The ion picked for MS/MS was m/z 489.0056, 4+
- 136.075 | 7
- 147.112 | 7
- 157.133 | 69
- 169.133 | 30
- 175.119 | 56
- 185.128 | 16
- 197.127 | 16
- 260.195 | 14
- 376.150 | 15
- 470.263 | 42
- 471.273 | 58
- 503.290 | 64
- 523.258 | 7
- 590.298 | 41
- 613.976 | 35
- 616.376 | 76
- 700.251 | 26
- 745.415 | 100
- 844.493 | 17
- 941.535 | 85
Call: LAGMDGHMAKPVELSQLR [0.99]
Modified residues: none | Molecular formula: C83H141N25O25S2 | Monoisotopic mass: 1951.9972 Da | Mass error: -2.0 ppm | Share of listed intensity explained: 90% | Protein: histidine kinase (PP_4824, Q88DK1) | Location: 886-903 | Species: Pseudomonas putida | Observed mass: 1951.993 Da | Residues the ladder does not order: G3-G6, H7-K10, S15-L17
Peak labels:
175.12,y1
503.29,y4
616.38,y5
745.42,y6
844.49,y7
941.54,y8
471.27,y8^2
470.26,y12^3
590.30,y16^3
613.98,y17^3
185.13,b2
157.13,a2
169.13,internal-PV-28
197.13,internal-PV

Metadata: The analysed material came from Pseudomonas putida KT2440. Sample conditions: strain: PaW85 (KT2440 isogenic); material: whole cells; genotype: wild type; medium: M9 glucose + casamino acids; time: mid-log phase. Enzyme: trypsin. MS used: LTQ Orbitrap XL.